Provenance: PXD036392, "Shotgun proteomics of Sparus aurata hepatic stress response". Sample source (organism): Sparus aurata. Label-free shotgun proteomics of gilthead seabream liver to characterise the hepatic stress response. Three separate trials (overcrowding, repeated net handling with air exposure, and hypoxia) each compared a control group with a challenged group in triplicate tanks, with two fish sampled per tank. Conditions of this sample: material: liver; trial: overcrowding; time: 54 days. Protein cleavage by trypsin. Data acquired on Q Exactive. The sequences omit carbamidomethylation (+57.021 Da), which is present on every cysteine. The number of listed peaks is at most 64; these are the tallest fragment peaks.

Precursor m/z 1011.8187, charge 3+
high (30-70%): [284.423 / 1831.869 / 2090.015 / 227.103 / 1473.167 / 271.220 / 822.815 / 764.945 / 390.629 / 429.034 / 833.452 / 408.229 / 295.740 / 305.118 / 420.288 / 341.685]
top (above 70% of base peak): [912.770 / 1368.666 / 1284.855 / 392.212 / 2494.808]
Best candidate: APEPMGEHFIAESFDRGTLDGWVVSSAK (60%); or another sequence or form (40%)
Neutral mass: 3032.434 Da
Assigned peaks:
- 912.770: y25+++
- 1368.666: y25++
- 392.212: y4
- 1473.167: y27-NH3++
- 833.452: y8
- 408.229: y8-H2O++